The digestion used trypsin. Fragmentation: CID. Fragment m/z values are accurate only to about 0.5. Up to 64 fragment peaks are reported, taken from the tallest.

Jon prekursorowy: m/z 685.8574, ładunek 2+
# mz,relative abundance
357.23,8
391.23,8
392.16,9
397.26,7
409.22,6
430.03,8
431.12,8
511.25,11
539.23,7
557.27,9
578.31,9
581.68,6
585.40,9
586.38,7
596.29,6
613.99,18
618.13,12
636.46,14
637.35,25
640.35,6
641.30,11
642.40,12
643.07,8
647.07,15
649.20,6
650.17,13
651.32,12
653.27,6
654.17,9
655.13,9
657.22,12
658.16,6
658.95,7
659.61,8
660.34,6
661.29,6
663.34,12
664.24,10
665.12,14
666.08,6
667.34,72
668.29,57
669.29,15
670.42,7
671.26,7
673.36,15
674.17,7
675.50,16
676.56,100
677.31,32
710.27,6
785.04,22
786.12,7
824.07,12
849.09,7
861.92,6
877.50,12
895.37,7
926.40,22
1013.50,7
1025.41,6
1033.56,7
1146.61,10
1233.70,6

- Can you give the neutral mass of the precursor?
  1369.700 Da. Working: subtract the proton mass 1.00728 from the m/z, then multiply by 2.

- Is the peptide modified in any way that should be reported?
  No modification to report.

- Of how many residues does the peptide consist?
  Length: 12 residues.

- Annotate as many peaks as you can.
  [(676.56, "prec-H2O++"), (710.27, "b6"), (877.50, "b8-H2O"), (895.37, "b8"), (1033.56, "y9"), (1146.61, "y10"), (1233.70, "y11")]

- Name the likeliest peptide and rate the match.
  HSLMLQNAETVK, 0.99